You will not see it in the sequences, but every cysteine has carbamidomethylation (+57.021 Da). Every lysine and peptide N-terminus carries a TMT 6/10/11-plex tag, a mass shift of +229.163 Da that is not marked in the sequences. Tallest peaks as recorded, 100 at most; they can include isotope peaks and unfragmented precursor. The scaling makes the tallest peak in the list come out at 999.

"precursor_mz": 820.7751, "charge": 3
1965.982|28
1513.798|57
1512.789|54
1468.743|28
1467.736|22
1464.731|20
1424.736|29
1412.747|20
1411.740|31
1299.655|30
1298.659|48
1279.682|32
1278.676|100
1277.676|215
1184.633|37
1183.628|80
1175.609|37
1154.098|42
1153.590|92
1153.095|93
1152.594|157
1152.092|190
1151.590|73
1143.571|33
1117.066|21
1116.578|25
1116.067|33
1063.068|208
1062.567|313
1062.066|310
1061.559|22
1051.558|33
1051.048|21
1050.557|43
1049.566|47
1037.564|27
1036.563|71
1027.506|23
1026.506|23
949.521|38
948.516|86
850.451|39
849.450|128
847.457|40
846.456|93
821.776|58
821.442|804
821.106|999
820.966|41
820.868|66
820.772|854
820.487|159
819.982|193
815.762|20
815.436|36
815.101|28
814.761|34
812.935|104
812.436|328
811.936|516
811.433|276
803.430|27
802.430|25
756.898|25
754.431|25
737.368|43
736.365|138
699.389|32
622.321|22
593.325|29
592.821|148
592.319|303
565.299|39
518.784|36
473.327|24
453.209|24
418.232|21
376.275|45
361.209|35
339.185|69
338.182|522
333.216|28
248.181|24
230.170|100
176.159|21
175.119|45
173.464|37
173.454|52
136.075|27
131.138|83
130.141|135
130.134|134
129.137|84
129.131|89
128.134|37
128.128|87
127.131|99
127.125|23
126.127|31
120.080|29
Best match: MGFGNLVTLDFPKEDYR
Chance of being right: 99%
Alternatives: -
Mods: only the fixed ones
Molecular formula: C107[13C]8H176N24[15N]2O31S
Error: +4.5 ppm
Bond coverage: 14 of 16
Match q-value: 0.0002
Protein's organism: Homo sapiens
Observed mass: 2459.303 Da
Stretches of unproven order: P12-E14
Labelled peaks:
821.11 → precursor 3+ 13C
820.77 → precursor 3+
821.44 → precursor 3+ 13C2
338.18 → y2
1062.57 → b15 2+ 13C
1062.07 → b15 2+
592.32 → y7 2+
1277.68 → b10
1063.07 → b15 2+ 13C2
592.82 → y7 2+ 13C
736.37 → b5
130.14 → reporter
130.13 → reporter
849.45 → b6
1278.68 → b10 13C
230.17 → whole tag
127.13 → reporter
129.13 → reporter
128.13 → reporter
948.52 → b7
129.14 → reporter
131.14 → reporter
1183.63 → y7
1036.56 → y6
339.19 → y2 13C
821.78 → precursor 3+ 13C3
1513.80 → y10 13C
1512.79 → y10
1298.66 → y8
1049.57 → b8
175.12 → y1
737.37 → b5 13C
850.45 → b6 13C
565.30 → b3
949.52 → b7 13C
1184.63 → y7 13C
128.13 → reporter
518.78 → y6 2+
815.44 → precursor-H2O 3+ 13C2
361.21 → b1
814.76 → precursor-H2O 3+
699.39 → int PKED
1279.68 → b10 13C2
1411.74 → y9
126.13 → reporter
1299.66 → y8 13C
593.33 → y7 2+ 13C2
1424.74 → b11
120.08 → Imm-F
815.10 → precursor-H2O 3+ 13C
333.22 → a1
136.08 → Imm-Y
1037.56 → y6 13C
756.90 → y10 2+
453.21 → y3
127.13 → reporter
622.32 → b4
418.23 → b2
1412.75 → y9 13C

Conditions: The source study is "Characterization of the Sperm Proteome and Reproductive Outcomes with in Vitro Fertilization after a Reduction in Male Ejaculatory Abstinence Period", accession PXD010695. Sample from Homo sapiens. Sample details: material: sperm from semen; clinical group: normal. Digested with trypsin. Instrument: Orbitrap Fusion; fragmentation: HCD.